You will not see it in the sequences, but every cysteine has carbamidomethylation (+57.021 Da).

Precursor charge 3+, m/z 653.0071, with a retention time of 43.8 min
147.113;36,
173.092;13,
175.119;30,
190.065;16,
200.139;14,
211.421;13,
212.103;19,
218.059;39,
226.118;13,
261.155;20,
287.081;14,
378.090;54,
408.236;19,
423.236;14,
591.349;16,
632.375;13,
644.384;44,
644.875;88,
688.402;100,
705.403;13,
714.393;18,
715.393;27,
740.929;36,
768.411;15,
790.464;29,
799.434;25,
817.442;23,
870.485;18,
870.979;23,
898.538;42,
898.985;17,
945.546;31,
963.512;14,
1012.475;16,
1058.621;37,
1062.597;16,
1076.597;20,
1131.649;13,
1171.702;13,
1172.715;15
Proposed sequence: CGCVATHLLKEPPTFVK, secure, 99%
Error: +1.7 ppm
Intensity explained: 56%
Bonds covered: 12 of 16
Precursor neutral mass: 1955.999 Da
Residues the ladder does not order: T6-H7, P13-V16
What each peak is: y1 (147.113) | int(AT) (173.092) | a2 (190.065) | b2 (218.059) | b3 (378.090) | int(ATHL) (423.236) | y5 (591.349) | y6 (688.402) | y12(2+) (705.403) | y13(2+) (740.929) | y14(2+) (790.464) | y7-H2O (799.434) | y7 (817.442) | y15(2+) (870.485) | y15(2+) 13C (870.979) | y16(2+) (898.985) | y8 (945.546) | b9 (1012.475) | y9 (1058.621) | y10 (1171.702) | y10 13C (1172.715)

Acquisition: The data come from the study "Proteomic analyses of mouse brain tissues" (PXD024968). Organism of origin: Mus musculus. Proteolysis: trypsin. Spectra were acquired by HCD fragmentation; the instrument was Q Exactive HF.